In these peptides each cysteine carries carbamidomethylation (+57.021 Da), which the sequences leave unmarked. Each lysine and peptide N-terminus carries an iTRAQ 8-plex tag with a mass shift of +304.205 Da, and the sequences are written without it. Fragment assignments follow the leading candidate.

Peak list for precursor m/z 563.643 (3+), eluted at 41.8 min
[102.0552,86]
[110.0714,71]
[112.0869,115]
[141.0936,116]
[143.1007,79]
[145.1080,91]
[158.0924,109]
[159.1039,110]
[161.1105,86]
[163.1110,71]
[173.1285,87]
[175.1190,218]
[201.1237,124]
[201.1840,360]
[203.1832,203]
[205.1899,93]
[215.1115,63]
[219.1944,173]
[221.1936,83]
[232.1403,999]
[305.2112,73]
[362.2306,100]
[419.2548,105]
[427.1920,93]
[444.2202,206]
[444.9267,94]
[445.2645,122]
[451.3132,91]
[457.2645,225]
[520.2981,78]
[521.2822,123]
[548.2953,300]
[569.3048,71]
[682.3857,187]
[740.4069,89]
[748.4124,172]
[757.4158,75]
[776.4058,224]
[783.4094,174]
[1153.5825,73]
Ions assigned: 175.1190: y1 +R, 232.1403: y2 +G, 444.2202: y4 +PD, 457.2645: y8^2+, 362.2306: b1 +G, 419.2548: b2 +G, 548.2953: b3 +E, 776.4058: b5 +LD, 158.0924: y1-NH3, 215.1115: y2-NH3, 427.1920: y4-NH3, 783.4094: y7-NH3, 520.2981: a3, 748.4124: a5, 173.1285: internal-IS-CO, 201.1237: internal-IS, 102.0552: imm E, 112.0869: imm R-NH3, 305.2112: tag ion
Ranking:
1) GGELDISLRPDGR (confidence 0.99)
Mods: only the fixed ones | Chemical formula: C64[13C]7H121N22[15N]O24 | Calculated mass: 1687.9160 Da | Intensity explained: 59% | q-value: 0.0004 | Stretches of unproven order: L4-D5, I6-R9, P10-D11

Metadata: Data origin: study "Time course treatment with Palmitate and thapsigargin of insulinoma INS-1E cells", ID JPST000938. In terms of species, the sample is from Rattus rattus. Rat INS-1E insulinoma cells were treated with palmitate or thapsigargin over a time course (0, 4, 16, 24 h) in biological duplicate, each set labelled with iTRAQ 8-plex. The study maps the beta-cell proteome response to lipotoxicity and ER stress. Conditions of this sample: material: INS-1E insulinoma cells; strain: INS-1E. Protease: trypsin. MS/MS on LTQ Orbitrap Velos, fragmentation by HCD.